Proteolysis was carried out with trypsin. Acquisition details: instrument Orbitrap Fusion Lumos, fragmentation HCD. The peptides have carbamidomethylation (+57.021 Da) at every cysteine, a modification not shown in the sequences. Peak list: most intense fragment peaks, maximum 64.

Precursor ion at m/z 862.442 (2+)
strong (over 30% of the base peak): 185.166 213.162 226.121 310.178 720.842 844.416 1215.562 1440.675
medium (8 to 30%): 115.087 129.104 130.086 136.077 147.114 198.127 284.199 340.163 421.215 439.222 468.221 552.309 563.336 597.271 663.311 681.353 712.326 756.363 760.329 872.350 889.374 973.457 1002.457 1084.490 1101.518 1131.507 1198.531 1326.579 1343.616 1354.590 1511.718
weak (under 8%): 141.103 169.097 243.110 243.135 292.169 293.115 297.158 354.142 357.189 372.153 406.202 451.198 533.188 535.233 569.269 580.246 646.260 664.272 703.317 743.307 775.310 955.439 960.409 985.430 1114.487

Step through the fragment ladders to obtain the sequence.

Precursor m/z 862.442 at 2+ works out to 1722.869 Da neutral mass.

y series from the C-terminal end, starting value H2O + H+ (19.018):
y1 147.114: +128.096 = K
y2 310.178: +163.064 = Y
y3 439.222: +129.044 = E
y4 552.309: +113.087 = L/I
y5 681.353: +129.044 = E
y6 844.416: +163.063 = Y
y7 973.457: +129.041 = E
y8 1101.518: +128.061 = Q
y9 1215.562: +114.044 = N
y10 1343.616: +128.054 = Q
y11 1440.675: +97.059 = P
y12 1511.718: +71.043 = A
Intact peptide (MH+) less the final y ion: 212.16 = a mass that would fit L/I + V

Take a proton (1.007) as the start and read the b series from the N-terminus:
b2 213.162: +212.155 = a mass that would fit L/I + V
b3 284.199: +71.037 = A

Sequence with mass gaps: {212.155}APQNQEYELEYK. Any L could be I.

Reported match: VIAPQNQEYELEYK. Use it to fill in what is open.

VI accounts for the 212.155 gap (calc. 212.152).
The peptide's calculated mass is 1722.846 Da.

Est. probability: 99%
What each peak is:
720.84  y11 2+
213.16  b2
185.17  a2
1215.56  y9
310.18  y2
226.12  int(PQ)
1440.68  y11
844.42  y6
712.33  y11-NH3 2+
973.46  y7
552.31  y4
147.11  y1
421.22  y3-H2O
597.27  int(PQNQE)
340.16  int(PQN)
136.08  Y immonium
681.35  y5
663.31  y10-H2O 2+
468.22  int(PQNQ)
1101.52  y8
756.36  y12 2+
1343.62  y10
439.22  y3
198.13  int(PQ-CO)
284.20  b3
1084.49  y8-NH3
129.10  y1-H2O
130.09  y1-NH3
760.33  int(PQNQEY)
1198.53  y9-NH3
1511.72  y12
293.12  int(EY)
169.10  int(AP)
243.11  int(QN)
243.14  int(EL)
141.10  int(AP-CO)
354.14  int(NQE-H2O)
297.16  int(APQ)
372.15  int(NQE)
292.17  y2-H2O
406.20  int(YEL)